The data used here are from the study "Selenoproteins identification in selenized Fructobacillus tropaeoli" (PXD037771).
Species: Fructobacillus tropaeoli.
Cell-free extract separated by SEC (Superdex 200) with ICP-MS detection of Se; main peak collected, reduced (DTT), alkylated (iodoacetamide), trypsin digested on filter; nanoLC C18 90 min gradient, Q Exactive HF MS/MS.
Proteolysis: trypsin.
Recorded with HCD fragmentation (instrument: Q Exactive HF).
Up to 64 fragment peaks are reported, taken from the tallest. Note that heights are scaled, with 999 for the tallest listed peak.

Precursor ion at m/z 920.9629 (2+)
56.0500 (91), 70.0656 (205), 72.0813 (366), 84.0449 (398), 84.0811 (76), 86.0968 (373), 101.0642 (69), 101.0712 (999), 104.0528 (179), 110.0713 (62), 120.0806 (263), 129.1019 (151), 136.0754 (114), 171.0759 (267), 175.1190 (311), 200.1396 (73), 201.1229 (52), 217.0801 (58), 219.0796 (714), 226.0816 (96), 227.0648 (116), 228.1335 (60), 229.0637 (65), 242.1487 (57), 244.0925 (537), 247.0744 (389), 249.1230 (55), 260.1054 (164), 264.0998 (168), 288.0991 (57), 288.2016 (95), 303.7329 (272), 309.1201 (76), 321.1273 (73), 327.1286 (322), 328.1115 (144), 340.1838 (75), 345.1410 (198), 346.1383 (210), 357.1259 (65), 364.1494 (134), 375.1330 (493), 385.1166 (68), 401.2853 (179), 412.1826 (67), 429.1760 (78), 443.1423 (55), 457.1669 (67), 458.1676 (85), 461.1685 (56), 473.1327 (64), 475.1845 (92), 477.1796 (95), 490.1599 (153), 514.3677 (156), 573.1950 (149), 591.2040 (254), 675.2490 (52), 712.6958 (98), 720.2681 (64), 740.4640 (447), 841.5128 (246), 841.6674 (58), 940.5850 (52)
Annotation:
m/z 175.1190: y1
m/z 288.2016: y2
m/z 401.2853: y3
m/z 514.3677: y4
m/z 740.4640: y6
m/z 841.5128: y7
m/z 940.5850: y8
m/z 247.0744: b2
m/z 375.1330: b3
m/z 490.1599: b4
m/z 591.2040: b5
m/z 229.0637: b2-H2O
m/z 357.1259: b3-H2O
m/z 473.1327: b4-NH3
m/z 573.1950: b5-H2O
m/z 720.2681: b6-H2O
m/z 219.0796: a2
m/z 201.1229: VT internal
m/z 217.0801: DT internal
m/z 244.0925: QD internal
m/z 249.1230: TF internal
m/z 260.1054: MQ internal
m/z 327.1286: QDT-H2O internal
m/z 340.1838: PEI internal
m/z 345.1410: QDT internal
m/z 346.1383: DTF-H2O internal
m/z 364.1494: DTF internal
m/z 70.0656: Imm-P
m/z 72.0813: Imm-V
m/z 84.0449: Imm-E-H2O
m/z 86.0968: Imm-L/I
m/z 101.0712: Imm-Q
m/z 104.0528: Imm-M
m/z 120.0806: Imm-F
m/z 136.0754: Imm-Y
Sequences that fit:
* DMQDTFYVTPEILLR: 99%
Modified residues: none
Monoisotopic mass: 1839.9077 Da
Mass error: +1.9 ppm
Bonds covered: 11 of 14
Protein match: Phenylalanine--tRNA ligase alpha subunit (pheS, A0A3F3HGZ0)
Precursor neutral mass: 1839.911 Da
Order not fixed by the main ion series: D1-M2, F6-Y7, P10-E11